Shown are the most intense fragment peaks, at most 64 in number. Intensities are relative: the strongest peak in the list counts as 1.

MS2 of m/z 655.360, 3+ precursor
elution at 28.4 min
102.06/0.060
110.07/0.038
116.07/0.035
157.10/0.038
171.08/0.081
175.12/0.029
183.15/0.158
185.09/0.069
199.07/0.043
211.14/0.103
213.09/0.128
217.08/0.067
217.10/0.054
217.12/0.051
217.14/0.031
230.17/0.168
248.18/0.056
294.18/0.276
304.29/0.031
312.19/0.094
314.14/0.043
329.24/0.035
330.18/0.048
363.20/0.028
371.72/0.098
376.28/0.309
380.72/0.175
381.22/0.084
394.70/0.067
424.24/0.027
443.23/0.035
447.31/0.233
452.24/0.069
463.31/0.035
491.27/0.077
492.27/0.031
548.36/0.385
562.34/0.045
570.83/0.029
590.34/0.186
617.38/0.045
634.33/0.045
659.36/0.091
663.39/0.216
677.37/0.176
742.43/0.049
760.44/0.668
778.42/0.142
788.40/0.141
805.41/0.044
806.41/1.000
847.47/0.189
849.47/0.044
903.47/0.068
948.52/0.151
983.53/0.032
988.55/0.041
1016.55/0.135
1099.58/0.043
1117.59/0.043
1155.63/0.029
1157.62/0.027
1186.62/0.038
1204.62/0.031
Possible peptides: {"[+229.1629]-SSSVSEPLTSPDTAK[+229.1629]": "99%"}
PTMs: a TMT 6/10/11-plex tag on the N-terminus and a TMT 6/10/11-plex tag on K15; Molecular formula: C78[13C]8H144N18[15N]2O31; Intensity explained: 84%; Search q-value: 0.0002; Observed mass: 1963.058 Da
Fragment ions:
376.28  y1
447.31  y2
548.36  y3
663.39  y4
760.44  y5
380.72  y5^2
847.47  y6
424.24  y6^2
948.52  y7
491.27  b3
590.34  b4
677.37  b5
806.41  b6
903.47  b7
1016.55  b8
1117.59  b9
1204.62  b10
742.43  y5-H2O
371.72  y5-H2O^2
570.83  y9-H2O^2
659.36  b5-H2O
788.40  b6-H2O
1099.58  b9-H2O
1186.62  b10-H2O
778.42  a6
988.55  a8
157.10  internal SP-CO
183.15  internal PL-CO
185.09  internal SP
199.07  internal SE-H2O
211.14  internal PL
213.09  internal PD
217.08  internal SE
294.18  internal PLT-H2O
312.19  internal PLT
314.14  internal SEP
102.06  Imm-E
230.17  intact tag

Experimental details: Organism of origin: Rattus norvegicus. Sample conditions: material: adenohypophysis; multiplexed conditions: negative control and GnRH (gonadorelin) treated. Proteins were digested with trypsin. The instrument in this experiment was Q Exactive HF; ions were fragmented by HCD.